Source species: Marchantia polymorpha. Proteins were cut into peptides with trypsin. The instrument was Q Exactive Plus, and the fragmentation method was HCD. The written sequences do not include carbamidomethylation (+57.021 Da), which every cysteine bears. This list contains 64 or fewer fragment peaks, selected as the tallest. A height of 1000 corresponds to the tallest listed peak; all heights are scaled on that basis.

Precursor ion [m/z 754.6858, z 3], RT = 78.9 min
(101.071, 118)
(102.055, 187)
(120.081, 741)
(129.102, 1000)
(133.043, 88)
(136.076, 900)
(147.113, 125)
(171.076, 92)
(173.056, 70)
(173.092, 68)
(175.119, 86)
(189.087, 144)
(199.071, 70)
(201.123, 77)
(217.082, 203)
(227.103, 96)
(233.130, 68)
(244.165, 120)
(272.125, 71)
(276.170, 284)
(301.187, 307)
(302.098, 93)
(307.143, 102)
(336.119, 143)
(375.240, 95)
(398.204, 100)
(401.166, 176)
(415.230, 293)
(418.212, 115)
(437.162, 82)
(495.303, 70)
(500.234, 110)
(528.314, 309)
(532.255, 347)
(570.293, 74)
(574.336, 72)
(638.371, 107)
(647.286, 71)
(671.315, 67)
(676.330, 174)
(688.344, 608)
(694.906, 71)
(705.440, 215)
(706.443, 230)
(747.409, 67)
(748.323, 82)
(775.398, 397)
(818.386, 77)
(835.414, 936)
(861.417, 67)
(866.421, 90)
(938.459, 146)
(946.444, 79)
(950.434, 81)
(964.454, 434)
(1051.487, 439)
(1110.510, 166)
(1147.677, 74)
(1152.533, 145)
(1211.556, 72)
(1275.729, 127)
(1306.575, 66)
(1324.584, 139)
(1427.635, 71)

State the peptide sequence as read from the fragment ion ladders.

Neutral mass 2261.036 Da (precursor m/z 754.6858, 3+).

y ions, from the C-terminus, starting at water plus a proton (19.018):
y1 147.113: +128.095 = K
y2 244.165: +97.052 = P
y3 301.187: +57.022 = G
y4 415.230: +114.043 = N
y5 528.314: +113.084 = L/I
y6 688.344: +160.030 = C(+57.02)
y7 835.414: +147.070 = F
y8 964.454: +129.040 = E
y9 1051.487: +87.033 = S
y10 1152.533: +101.046 = T
y12 1324.584: +172.051 = a gap consistent with D + G
Delta mass, final y ion to intact peptide (MH+): 937.46 = residues not identified by this step

b ladder from the N-terminus, baseline proton = 1.007:
b2 276.170: +275.163 = a gap consistent with F + K
b3 375.240: +99.070 = V
b ion 676.330: +301.090 = a gap consistent with D + W
b ion 775.398: +99.068 = V
b ion 938.459: +163.061 = Y
b ion 1110.510: +172.051 = a gap consistent with D + G
b ion 1211.556: +101.046 = T
b ion 1427.635: +216.079 = a gap consistent with D + T, or E + S

Combined: [275.163]V[301.090]VY[172.051]TSEFCLNGPK. These steps give only the mass of each gap. L stands for leucine or isoleucine, which have the same mass.

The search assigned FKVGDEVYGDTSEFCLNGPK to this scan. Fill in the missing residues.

Gap 275.163 -> FK (275.163)
Gap 301.090 -> GDE (301.091)
Gap 172.051 -> GD (172.048)
Its calculated mass is 2261.031 Da, and the precursor gives 2261.036.

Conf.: 99%
Fragment annotation: 102.055: E immonium; 120.081: F immonium; 129.102: y(1)-H2O; 133.043: C(cam) immonium; 136.076: Y immonium; 147.113: y(1); 171.076: internal TS-H2O; 173.056: internal GD; 189.087: internal TS; 199.071: internal DT-H2O; 217.082: internal DT; 244.165: y(2); 272.125: internal VGD; 276.170: b(2); 301.187: y(3); 302.098: internal GDE; 336.119: internal YGD; 375.240: b(3); 398.204: y(4)-NH3; 401.166: internal VGDE; 415.230: y(4); 418.212: y(7)^2+; 528.314: y(5); 671.315: y(6)-NH3; 676.330: b(6); 688.344: y(6); 775.398: b(7); 818.386: y(7)-NH3; 835.414: y(7); 938.459: b(8); 946.444: y(8)-H2O; 964.454: y(8); 1051.487: y(9); 1110.510: b(10); 1152.533: y(10); 1211.556: b(11); 1306.575: y(12)-H2O; 1324.584: y(12); 1427.635: b(13)